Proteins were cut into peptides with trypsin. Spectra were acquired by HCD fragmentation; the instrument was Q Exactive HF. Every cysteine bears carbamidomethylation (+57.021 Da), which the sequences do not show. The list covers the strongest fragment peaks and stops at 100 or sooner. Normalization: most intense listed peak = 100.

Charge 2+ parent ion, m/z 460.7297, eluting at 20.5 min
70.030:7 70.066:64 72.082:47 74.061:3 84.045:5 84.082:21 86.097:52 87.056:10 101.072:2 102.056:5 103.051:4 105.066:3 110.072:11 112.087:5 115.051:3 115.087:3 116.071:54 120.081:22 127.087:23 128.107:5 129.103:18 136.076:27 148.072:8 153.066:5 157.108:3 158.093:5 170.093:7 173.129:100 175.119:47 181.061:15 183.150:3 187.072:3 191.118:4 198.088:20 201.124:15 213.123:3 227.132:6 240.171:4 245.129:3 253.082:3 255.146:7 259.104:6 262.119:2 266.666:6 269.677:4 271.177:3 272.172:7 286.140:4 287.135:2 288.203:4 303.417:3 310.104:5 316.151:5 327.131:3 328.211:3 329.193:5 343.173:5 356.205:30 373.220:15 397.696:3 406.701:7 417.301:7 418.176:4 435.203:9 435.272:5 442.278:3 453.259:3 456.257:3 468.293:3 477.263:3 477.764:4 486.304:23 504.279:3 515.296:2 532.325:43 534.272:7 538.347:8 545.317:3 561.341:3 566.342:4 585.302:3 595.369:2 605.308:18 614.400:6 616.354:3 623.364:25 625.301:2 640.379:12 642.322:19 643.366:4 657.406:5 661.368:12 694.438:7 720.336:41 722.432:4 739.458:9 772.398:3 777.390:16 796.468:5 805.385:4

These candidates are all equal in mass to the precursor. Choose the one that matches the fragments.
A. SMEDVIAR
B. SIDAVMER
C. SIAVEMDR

Option B. Match counts for b and y ions: 1 for A, 7 for B and 3 for C.

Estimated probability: 99%
Explained peaks: 72.082 = Imm-V | 84.045 = Imm-E-H2O | 86.097 = Imm-L/I | 102.056 = Imm-E | 112.087 = Imm-R-NH3 | 157.108 = y1-H2O | 158.093 = y1-NH3 | 173.129 = a2 | 175.119 = y1 | 201.124 = b2 | 286.140 = int DAV | 287.135 = y2-NH3 | 316.151 = b3 | 418.176 = y3-NH3 | 435.203 = y3 | 534.272 = y4 | 605.308 = y5 | 720.336 = y6